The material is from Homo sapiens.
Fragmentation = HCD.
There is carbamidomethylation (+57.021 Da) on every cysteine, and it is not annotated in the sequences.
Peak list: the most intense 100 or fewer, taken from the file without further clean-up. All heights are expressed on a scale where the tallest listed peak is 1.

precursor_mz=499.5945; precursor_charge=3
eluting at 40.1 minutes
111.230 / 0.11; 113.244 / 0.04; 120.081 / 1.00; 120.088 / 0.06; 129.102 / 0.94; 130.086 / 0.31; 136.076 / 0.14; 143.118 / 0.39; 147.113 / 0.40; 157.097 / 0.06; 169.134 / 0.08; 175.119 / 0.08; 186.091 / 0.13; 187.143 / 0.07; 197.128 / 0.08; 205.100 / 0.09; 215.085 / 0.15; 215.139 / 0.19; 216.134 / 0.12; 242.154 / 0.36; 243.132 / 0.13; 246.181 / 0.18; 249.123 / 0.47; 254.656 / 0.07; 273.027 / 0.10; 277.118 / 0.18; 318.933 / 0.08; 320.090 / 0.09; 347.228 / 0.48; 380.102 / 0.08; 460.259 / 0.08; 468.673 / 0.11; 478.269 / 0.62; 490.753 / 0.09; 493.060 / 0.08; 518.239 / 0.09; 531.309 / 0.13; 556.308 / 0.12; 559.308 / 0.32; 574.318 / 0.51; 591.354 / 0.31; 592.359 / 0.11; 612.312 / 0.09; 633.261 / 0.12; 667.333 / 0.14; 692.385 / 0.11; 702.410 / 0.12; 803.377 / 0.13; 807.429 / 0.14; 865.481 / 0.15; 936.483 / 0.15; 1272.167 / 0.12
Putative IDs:
1) VTKTMEDTLMTVK (prob. 99%)
PTMs: none | Formula: C63H113N15O22S2 | Calculated mass: 1495.7626 Da | Precursor mass error: -0.6 ppm | Matched intensity: 34% | Cleavages seen: 6 of 12 | Protein: Arfaptin-2 (ARFIP2, P53365)
Peak annotations:
y1-H2O 129.10
y1-NH3 130.09
y1 147.11
y2 246.18
y3 347.23
y4-H2O 460.26
y4 478.27
y5 591.35
y5+i 592.36
y7 807.43